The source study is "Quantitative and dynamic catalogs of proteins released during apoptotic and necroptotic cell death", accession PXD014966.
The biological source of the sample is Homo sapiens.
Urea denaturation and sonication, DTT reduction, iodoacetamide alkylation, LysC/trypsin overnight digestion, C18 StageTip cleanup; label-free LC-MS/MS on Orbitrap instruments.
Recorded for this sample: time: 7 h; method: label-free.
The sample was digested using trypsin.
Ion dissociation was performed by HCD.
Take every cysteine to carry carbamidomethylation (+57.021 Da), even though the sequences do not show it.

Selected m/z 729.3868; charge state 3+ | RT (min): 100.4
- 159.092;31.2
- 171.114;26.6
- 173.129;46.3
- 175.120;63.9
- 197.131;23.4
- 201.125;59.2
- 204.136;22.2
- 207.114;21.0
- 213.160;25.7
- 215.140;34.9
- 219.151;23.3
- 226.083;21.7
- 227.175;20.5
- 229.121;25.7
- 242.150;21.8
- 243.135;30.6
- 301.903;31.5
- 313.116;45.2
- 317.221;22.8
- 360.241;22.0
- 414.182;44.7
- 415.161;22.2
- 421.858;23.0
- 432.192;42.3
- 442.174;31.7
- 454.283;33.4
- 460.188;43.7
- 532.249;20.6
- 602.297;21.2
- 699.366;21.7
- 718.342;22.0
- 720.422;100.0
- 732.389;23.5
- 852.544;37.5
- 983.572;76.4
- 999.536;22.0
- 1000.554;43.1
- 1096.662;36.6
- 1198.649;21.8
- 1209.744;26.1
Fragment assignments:
204.136,y2
317.221,y3
454.283,y4
852.544,y8
983.572,y9
1096.662,y10
1209.744,y11
226.083,b2
313.116,b3
460.188,b4
442.174,b4-18
432.192,a4
Proposed peptides:
- (pyro)-QNSFVAEAM(ox)LLMATILHLGK	0.99
Precursor mass error: +5.0 ppm; Share of listed intensity explained: 33%; Backbone bonds with an ion: 10 of 19; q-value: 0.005; Species: Homo sapiens; Measured neutral mass: 2185.139 Da